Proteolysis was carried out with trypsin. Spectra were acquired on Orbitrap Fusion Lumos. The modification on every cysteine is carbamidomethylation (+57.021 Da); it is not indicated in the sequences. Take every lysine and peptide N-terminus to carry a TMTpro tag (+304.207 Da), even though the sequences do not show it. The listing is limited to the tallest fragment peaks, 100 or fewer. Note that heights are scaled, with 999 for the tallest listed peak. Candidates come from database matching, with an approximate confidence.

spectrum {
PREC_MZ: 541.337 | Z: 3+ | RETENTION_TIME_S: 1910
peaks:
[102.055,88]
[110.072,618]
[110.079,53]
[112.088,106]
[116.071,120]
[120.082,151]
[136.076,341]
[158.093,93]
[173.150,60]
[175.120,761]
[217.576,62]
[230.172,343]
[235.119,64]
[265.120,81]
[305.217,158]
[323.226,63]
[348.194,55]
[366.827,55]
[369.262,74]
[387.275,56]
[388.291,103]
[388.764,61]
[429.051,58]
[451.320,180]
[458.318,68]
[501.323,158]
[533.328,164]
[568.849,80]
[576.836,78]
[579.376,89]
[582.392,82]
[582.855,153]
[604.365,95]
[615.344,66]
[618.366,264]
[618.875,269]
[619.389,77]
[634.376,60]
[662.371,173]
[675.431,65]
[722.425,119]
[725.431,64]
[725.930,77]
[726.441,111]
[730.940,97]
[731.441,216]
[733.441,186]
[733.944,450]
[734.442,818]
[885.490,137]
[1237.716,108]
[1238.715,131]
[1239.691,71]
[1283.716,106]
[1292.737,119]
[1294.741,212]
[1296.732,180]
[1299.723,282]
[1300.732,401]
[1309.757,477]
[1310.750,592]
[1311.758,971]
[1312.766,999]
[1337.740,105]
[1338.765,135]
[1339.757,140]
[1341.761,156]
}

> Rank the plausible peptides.
KYTYALVR, 0.99

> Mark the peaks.
Imm-R-NH3 = 112.088; Imm-Y = 136.076; y1-NH3 = 158.093; y1 = 175.120; cleaved tag = 305.217; b1++ = 369.262; y3 = 387.275; y4 = 458.318; b3++ = 501.323; b4++ = 582.855; b5++ = 618.366; y6 = 722.425; y7 = 885.490